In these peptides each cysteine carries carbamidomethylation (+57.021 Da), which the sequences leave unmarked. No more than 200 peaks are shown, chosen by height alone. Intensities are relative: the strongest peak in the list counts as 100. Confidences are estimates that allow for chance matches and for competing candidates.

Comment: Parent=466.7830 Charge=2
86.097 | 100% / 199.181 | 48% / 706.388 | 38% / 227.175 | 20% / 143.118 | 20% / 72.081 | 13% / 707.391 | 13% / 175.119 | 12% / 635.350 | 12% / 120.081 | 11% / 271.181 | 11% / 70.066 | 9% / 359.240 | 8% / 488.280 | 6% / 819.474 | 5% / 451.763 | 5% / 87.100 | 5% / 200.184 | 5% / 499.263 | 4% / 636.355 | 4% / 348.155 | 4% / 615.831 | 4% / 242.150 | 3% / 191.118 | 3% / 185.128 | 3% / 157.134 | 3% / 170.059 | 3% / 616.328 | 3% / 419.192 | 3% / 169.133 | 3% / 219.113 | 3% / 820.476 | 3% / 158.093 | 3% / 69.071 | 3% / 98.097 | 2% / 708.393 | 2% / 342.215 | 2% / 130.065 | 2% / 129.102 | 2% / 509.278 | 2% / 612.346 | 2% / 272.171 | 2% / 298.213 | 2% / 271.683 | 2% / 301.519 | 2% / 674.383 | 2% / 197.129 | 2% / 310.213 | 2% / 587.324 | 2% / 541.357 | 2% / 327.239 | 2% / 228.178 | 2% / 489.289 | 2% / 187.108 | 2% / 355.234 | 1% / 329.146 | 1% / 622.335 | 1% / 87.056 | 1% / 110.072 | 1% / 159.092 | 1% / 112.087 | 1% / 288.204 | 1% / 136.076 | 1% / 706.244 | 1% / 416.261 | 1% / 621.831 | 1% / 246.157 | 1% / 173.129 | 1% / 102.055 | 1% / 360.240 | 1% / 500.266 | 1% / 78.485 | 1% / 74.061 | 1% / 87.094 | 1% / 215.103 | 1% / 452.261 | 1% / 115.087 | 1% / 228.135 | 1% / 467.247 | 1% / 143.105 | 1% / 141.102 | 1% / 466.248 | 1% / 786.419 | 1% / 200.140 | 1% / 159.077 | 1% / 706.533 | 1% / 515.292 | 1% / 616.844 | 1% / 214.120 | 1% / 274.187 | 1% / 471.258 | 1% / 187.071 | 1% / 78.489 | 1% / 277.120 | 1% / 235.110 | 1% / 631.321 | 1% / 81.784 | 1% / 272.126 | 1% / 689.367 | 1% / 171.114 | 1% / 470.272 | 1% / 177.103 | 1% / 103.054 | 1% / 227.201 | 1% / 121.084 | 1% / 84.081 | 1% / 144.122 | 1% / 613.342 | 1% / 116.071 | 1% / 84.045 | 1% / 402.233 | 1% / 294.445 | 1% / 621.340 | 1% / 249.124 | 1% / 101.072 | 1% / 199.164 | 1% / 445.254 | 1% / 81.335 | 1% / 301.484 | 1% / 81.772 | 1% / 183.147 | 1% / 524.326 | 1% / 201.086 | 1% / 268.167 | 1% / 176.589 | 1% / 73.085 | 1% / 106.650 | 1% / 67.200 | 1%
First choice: ILAFEALR (confidence 99%)
Modifications: none; Intensity explained: 67%; From protein: rRNA cytosine-C5-methyltransferase (OGH68_06000, A0ABY6I255); Residues: 23-30; Observed mass: 931.551 Da; Residues whose order the peaks leave open: none
Annotation:
84.045,immonium E-H2O
86.097,immonium L/I
87.100,immonium L/I isotope
102.055,immonium E
112.087,immonium R-NH3
120.081,immonium F
121.084,immonium F isotope
157.134,int(LA-CO)
158.093,y1-NH3
175.119,y1
185.128,int(LA)
191.118,int(AF-CO)
199.181,a2
200.184,a2 isotope
201.086,int(EA)
219.113,int(AF)
227.175,b2
228.178,b2 isotope
249.124,int(FE-CO)
277.120,int(FE)
288.204,y2
298.213,b3
342.215,y3-NH3
348.155,int(AFE)
359.240,y3
360.240,y3 isotope
419.192,int(AFEA)
470.272,y4-H2O
471.258,y4-NH3
488.280,y4
635.350,y5
636.355,y5 isotope
689.367,y6-NH3
706.388,y6
707.391,y6 isotope
708.393,y6 2nd isotope
819.474,y7
820.476,y7 isotope

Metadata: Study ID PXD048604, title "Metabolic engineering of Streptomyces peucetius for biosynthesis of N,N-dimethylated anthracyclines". The sample originates from Streptomyces peucetius subsp. caesius. Cleaved with trypsin. The spectra come from Q Exactive HF, and fragmentation was by HCD.